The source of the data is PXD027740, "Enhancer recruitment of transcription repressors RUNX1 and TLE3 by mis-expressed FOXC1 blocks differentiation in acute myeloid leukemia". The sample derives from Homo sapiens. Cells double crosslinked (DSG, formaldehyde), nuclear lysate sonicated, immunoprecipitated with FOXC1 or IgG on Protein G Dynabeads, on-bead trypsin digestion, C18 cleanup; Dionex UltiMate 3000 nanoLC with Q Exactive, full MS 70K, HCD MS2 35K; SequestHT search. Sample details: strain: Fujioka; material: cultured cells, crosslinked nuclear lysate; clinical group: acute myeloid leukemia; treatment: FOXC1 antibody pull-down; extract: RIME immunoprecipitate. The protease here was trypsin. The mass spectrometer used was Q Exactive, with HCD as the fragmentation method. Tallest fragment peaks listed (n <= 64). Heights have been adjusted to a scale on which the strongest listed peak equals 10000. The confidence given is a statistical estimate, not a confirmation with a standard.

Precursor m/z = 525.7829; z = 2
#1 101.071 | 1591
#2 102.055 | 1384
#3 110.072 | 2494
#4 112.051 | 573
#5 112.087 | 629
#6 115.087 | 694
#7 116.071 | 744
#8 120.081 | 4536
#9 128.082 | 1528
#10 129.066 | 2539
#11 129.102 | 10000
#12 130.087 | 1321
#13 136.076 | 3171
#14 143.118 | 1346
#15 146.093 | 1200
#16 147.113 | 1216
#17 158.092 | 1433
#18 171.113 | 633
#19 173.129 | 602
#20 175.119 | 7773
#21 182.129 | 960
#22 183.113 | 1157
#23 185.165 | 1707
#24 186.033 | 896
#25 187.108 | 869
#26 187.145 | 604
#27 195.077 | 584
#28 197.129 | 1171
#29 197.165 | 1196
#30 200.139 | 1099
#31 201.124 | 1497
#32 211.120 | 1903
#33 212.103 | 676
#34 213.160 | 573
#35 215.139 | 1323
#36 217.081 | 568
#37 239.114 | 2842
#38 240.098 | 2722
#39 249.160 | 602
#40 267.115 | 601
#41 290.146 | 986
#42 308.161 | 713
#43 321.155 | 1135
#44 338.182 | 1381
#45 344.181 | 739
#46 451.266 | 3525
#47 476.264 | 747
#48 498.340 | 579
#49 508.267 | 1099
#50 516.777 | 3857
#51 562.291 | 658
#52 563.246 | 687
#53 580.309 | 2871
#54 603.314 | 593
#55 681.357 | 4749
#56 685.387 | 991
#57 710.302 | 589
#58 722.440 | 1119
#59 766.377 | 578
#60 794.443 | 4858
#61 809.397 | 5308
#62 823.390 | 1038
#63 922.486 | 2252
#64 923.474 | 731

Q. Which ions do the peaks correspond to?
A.
| m/z | ion |
|---|---|
| 175.119 | y1 +R |
| 338.182 | y2 +Y |
| 451.266 | y3 +L |
| 580.309 | y4 +E |
| 681.357 | y5 +T |
| 794.443 | y6 +L |
| 158.092 | y1-NH3 |
| 321.155 | y2-NH3 |
| 239.114 | b2-H2O |
| 240.098 | b2-NH3 |
| 101.071 | a1 |
| 516.777 | p-H2O^2 |
| 187.145 | int LT-CO |
| 197.129 | int LT-H2O |
| 215.139 | int LT |
| 344.181 | int LTE |
| 102.055 | E immonium |
| 112.087 | R-NH3 immonium |
| 136.076 | Y immonium |

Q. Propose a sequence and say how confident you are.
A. QQLTELYR, near certain